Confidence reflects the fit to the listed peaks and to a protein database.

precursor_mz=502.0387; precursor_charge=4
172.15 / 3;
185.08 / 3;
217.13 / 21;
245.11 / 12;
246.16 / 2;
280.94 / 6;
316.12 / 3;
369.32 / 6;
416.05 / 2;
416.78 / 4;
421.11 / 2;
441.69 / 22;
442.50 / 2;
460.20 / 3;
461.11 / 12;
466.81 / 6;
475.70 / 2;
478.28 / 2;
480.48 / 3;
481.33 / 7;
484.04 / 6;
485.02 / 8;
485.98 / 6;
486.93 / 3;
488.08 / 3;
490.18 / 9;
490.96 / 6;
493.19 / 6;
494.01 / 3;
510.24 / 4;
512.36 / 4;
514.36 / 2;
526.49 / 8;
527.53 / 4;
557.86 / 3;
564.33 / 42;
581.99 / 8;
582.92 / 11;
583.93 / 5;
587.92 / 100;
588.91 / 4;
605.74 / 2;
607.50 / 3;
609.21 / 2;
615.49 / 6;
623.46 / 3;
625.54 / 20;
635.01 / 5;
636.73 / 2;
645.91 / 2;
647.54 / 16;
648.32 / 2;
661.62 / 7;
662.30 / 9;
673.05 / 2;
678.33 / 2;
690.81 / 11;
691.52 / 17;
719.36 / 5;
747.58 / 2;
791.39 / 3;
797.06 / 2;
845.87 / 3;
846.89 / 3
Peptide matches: {"MIAPVLSEIAKDYEGKLK": "99%"}
Elemental formula: C91H153N21O27S | Monoisotopic mass: 2004.0965 Da | Measured neutral mass: 2004.126 Da
Fragment ions: 217.13 a2; 245.11 b2; 316.12 b3; 461.11 y12(3+); 512.36 b5; 526.49 y9(2+); 564.33 y15(3+); 582.92 y10(2+) or b16(3+); 587.92 y16(3+); 625.54 b6 or y17(3+); 647.54 y11(2+); 690.81 y12(2+); 747.58 y13(2+); 797.06 y14(2+)

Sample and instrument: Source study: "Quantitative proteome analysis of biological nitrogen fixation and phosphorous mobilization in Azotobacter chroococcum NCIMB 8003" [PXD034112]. The sample: organism: Azotobacter chroococcum; strain: NCIMB 8003; material: cells. The proteins underwent trypsin digestion. Setup: Orbitrap Fusion, CID. MS2 resolution: low (0.5 m/z tolerance).